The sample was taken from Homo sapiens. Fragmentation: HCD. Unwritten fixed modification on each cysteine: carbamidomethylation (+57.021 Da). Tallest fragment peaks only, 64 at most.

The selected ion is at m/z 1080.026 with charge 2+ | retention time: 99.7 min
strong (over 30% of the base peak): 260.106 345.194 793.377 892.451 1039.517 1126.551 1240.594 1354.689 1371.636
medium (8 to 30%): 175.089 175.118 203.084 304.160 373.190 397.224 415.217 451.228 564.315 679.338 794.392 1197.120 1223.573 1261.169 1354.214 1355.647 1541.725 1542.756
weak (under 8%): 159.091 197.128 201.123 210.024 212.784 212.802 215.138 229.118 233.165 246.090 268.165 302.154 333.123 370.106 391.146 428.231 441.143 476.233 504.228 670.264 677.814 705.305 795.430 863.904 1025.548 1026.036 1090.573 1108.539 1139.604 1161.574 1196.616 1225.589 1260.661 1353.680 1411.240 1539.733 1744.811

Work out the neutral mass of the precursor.
The expression (m/z − 1.00728) × 2 evaluates to 2158.037 Da.

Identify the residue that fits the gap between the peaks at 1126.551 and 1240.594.
Between the peaks lies a gap of 114.043, matching asparagine (N), for which the residue mass is 114.043.

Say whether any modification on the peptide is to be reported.
Nope.

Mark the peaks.
175.118	y1 +R
304.160	y2 +E
451.228	y3 +F
564.315	y4 +I
679.338	y5 +D
793.377	y6 +N
892.451	y7 +V
1039.517	y8 +F
1126.551	y9 +S
1240.594	y10 +N
1371.636	y11 +M
1541.725	y13 +GI
201.123	b2 +IS
1108.539	y9-H2O
1223.573	y10-NH3
677.814	y11-NH3²⁺
863.904	y15-NH3²⁺
175.089	internal AM-CO
203.084	internal AM
229.118	internal DI
246.090	internal MN
260.106	internal AMG
302.154	internal MGI
333.123	internal MNS
373.190	internal AMGI

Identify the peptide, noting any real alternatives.
ISSKAMGIMNSFVNDIFER [99%]